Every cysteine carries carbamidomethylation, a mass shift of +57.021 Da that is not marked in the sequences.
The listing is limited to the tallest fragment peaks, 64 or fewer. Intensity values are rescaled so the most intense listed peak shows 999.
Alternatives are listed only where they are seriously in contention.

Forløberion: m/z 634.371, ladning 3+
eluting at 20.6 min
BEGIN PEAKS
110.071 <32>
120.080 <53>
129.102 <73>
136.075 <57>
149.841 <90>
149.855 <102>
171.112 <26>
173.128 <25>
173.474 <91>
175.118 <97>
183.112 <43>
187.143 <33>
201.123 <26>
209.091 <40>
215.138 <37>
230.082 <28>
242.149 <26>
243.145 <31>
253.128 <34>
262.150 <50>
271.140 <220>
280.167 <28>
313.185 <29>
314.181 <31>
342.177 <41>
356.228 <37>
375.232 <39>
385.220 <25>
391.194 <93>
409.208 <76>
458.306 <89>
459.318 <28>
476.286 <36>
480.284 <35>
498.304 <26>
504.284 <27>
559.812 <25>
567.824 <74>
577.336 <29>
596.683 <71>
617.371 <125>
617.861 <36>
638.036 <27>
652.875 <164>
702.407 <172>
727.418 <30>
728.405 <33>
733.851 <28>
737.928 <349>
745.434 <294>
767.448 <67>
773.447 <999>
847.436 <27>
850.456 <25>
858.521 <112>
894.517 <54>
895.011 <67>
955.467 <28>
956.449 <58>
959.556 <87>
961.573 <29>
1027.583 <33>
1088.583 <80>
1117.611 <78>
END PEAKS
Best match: LK[GG]AAVAVPNRPPDAVLR (confidence 99%)
PTMs: a diglycine remnant of ubiquitin on K2 | Calculated monoisotopic mass: 1900.1007 Da | Backbone bonds with an ion: 9 of 16 | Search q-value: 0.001 | Protein match: Peroxisomal multifunctional enzyme type 2 (Hsd17b4, P51660) | Position in protein: 477-493 | Protein's organism: Mus musculus | Measured neutral mass: 1900.091 Da | Residues whose order the peaks leave open: A6-V7, P8-R10, P11-D13, A14-L16
Matched peaks:
y15++	773.447
y14++	737.928
y13++	702.407
y12++	652.875
y1	175.118
y4	458.306
y10-NH3	1117.611
y10++	567.824
y16+++	596.683
y16++ isotope	895.011
y7	767.448
y16++	894.517
b7-H2O++	375.232
b2	356.228
internal-K[GG]A	314.181
internal-AAVA	313.185
internal-AV	171.112
internal-AAV	242.149
b4	498.304
internal-K[GG]AA	385.220

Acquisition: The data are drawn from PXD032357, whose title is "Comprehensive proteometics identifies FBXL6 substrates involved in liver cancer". The sample was prepared from Mus musculus. Sample details: material: liver tissue; health: hepatocellular carcinoma. Peptides were produced with trypsin as the protease. Which instrument and fragmentation? Orbitrap Fusion and HCD.